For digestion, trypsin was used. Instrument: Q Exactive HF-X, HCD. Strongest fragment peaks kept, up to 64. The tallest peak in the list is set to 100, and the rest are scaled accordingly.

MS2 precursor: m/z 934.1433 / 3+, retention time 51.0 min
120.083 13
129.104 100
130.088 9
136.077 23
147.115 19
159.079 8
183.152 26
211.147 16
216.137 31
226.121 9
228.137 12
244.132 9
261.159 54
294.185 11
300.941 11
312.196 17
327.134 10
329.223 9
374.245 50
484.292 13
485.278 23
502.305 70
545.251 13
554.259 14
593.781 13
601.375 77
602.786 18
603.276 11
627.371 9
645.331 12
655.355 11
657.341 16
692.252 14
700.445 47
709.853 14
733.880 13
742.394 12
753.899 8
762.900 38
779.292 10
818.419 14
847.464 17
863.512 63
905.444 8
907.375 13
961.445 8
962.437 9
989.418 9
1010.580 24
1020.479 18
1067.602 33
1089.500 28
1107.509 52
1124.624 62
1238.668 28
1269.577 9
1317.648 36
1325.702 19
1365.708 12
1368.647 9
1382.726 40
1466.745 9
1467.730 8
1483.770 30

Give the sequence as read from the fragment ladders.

The precursor has m/z 934.1433 and charge 3+, which gives a neutral mass of 2799.408 Da.

Starting from water plus a proton (19.018), the y series reads from the C-terminus:
y1 147.115: +128.097 = K
y2 261.159: +114.044 = N
y3 374.245: +113.086 = L/I
y4 502.305: +128.060 = Q
y5 601.375: +99.070 = V
y6 700.445: +99.070 = V
y7 863.512: +163.067 = Y
y8 1010.580: +147.068 = F
y9 1067.602: +57.022 = G
y10 1124.624: +57.022 = G
y11 1238.668: +114.044 = N
y12 1325.702: +87.034 = S
y13 1382.726: +57.024 = G
y14 1483.770: +101.044 = T
End of the y ladder to MH+: 1316.65 = unidentified residues

b-ion series, N-terminus onward, starting at 1.007 (a proton):
b ion 329.223: +328.216 = unidentified residues
b ion 655.355: +326.132 = perhaps Y + Y
b ion 818.419: +163.064 = Y
b ion 905.444: +87.025 = S
b ion 1020.479: +115.035 = D
b ion 1107.509: +87.030 = S
b ion 1317.648: +210.139 = a mass that would fit L/I + P

From these steps alone: [328.216][326.132]YSDS[210.139]TGSNGGFYVVQLNK. L stands for leucine or isoleucine, which have the same mass.

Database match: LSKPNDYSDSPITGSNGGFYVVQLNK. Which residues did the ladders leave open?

Gap 328.216 -> LSK (328.211)
Gap 326.132 -> PND (326.123)
Gap 210.139 -> PI (210.137)
Calculated mass 2799.372 Da; observed 2799.408 Da.

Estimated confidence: firm
What each peak is: y1 at 147.115, y2 at 261.159, y3 at 374.245, y4 at 502.305, y5 at 601.375, y6 at 700.445, y7 at 863.512, y8 at 1010.580, y9 at 1067.602, y10 at 1124.624, y11 at 1238.668, y12 at 1325.702, y13 at 1382.726, y14 at 1483.770, y14²⁺ at 742.394, y16²⁺ at 847.464, b3 at 329.223, b6 at 655.355, b7 at 818.419, b8 at 905.444, b9 at 1020.479, b10 at 1107.509, b10²⁺ at 554.259, b11²⁺ at 602.786, b12 at 1317.648, b13²⁺ at 709.853, y1-H2O at 129.104, y1-NH3 at 130.088, y2-NH3 at 244.132, y4-H2O at 484.292, y4-NH3 at 485.278, y13-NH3 at 1365.708, y14-NH3 at 1466.745, y14-NH3²⁺ at 733.880, b3-NH3 at 312.196, b10-H2O at 1089.500, b10-H2O²⁺ at 545.251, b11-H2O²⁺ at 593.781, internal-TG at 159.079, internal-PI-CO at 183.152, internal-PI at 211.147, internal-SK at 216.137, internal-VQ at 228.137, internal-PND at 327.134, imm F at 120.083, imm Y at 136.077